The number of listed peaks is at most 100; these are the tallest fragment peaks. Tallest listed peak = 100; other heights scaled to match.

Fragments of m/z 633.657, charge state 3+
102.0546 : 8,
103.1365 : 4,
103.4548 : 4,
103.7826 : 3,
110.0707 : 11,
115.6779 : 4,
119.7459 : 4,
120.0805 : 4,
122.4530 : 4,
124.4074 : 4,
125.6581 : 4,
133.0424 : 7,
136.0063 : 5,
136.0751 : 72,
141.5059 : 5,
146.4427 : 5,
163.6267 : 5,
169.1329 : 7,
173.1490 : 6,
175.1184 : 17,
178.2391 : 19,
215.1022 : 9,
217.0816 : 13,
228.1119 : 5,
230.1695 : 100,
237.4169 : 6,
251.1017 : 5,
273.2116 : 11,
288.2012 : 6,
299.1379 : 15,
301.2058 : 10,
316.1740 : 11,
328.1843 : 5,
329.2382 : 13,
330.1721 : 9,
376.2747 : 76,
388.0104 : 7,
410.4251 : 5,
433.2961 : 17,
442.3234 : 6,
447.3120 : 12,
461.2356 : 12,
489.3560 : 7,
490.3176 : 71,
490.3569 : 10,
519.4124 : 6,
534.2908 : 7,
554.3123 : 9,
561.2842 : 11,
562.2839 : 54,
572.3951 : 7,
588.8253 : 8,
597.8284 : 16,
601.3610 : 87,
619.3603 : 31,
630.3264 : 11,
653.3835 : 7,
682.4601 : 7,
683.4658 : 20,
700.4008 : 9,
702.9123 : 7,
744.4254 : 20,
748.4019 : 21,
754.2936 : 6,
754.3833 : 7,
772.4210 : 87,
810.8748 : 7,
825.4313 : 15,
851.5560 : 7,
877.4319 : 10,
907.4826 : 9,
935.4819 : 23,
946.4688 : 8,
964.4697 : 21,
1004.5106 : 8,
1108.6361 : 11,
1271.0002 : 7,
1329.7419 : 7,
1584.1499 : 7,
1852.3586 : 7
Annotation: 376.2747 y1 +K[+229.1629], 490.3176 y2 +N, 619.3603 y3 +E, 748.4019 y4 +E, 964.4697 y6 +SE, 301.2058 b1 +[+229.1629]-A, 461.2356 b2 +C[+57.0215], 562.2839 b3 +T, 772.4210 b5 +PL, 935.4819 b6 +Y, 946.4688 y6-H2O, 1004.5106 b7-H2O, 273.2116 a1, 534.2908 a3, 744.4254 a5, 907.4826 a6, 217.0816 internal SE, 251.1017 internal YS, 102.0546 imm E, 133.0424 imm C(cam), 136.0751 imm Y, 230.1695 intact tag
Suggested sequence: [+229.1629]-AC[+57.0215]TPLYSEEENK[+229.1629] (prob. 0.99)
Mods: a TMT 6/10/11-plex tag on the N-terminus, carbamidomethylation on C2 and a TMT 6/10/11-plex tag on K12
Formula: C76[13C]8H133N17[15N]2O28S
Calculated mass: 1897.9497 Da
Explained intensity: 55%
Protein match: acetyl-CoA carboxylase (ACACB, A0ABI8AE72)
Residues: 1400-1411
Taxon: Felis catus
Observed mass: 1897.949 Da

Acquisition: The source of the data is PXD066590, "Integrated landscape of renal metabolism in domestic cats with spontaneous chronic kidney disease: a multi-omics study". The biological source of the sample is Felis catus. Proteolysis: trypsin. Instrument used: Orbitrap Fusion Lumos.